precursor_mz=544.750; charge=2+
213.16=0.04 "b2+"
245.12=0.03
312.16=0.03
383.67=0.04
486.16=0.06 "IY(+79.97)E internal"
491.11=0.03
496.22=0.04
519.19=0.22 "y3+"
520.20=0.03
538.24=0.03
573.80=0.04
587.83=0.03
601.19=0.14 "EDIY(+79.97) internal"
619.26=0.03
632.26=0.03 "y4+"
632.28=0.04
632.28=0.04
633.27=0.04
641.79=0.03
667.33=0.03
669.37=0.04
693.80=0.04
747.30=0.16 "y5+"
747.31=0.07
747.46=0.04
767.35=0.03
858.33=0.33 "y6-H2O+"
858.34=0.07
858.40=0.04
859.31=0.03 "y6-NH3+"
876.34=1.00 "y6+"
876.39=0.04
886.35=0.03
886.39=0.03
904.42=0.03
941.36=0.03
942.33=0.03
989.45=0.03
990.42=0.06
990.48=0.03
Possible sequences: {"VIEDIY(+79.97)EK": "99%"}
Elemental formula: C46H74N9O19P
Backbone bonds with an ion: 4 of 7
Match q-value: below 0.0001
Organism: Homo sapiens
Stretches of unproven order: V1-I2, Y6-K8

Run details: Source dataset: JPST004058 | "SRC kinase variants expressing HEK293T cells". The sample comes from Homo sapiens. The sample: strain: HEK293T; material: cell lysate; extract: TiO2 phosphopeptide enrichment. Peptides were generated by digestion with trypsin.